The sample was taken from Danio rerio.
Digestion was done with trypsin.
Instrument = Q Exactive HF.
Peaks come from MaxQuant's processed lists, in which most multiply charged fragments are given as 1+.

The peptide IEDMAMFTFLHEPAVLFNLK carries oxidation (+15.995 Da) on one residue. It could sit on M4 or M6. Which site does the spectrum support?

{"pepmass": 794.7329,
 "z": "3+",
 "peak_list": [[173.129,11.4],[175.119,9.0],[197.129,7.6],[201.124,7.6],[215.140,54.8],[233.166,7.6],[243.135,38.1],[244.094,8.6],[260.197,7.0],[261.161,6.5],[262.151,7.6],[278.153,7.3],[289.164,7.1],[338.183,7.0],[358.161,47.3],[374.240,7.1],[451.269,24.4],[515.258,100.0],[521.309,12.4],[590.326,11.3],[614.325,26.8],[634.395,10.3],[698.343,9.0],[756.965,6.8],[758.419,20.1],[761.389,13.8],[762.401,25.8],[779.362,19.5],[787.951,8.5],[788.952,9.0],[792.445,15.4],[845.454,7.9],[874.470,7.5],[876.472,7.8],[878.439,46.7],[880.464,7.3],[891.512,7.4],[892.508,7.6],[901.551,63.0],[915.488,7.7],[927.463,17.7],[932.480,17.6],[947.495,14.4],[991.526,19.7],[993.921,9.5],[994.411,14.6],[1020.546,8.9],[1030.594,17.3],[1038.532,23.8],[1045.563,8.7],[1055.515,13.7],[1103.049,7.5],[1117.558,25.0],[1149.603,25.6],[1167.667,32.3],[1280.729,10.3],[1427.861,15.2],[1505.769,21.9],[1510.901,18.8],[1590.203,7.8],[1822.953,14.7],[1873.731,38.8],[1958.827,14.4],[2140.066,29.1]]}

y16++ at 947.495 and y15 at 1822.953 will fit M6 but will not fit M4. M6 is the site: IEDMAM[Oxidation]FTFLHEPAVLFNLK.

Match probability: 98%
Ions assigned: 260.197 [y2] | 374.240 [y3] | 521.309 [y4] | 261.161 [y4++] | 634.395 [y5] | 901.551 [y8] | 1030.594 [y9] | 1167.667 [y10] | 1280.729 [y11] | 1822.953 [y15] | 947.495 [y16++] | 2140.066 [y18] | 243.135 [b2] | 358.161 [b3] | 215.140 [a2]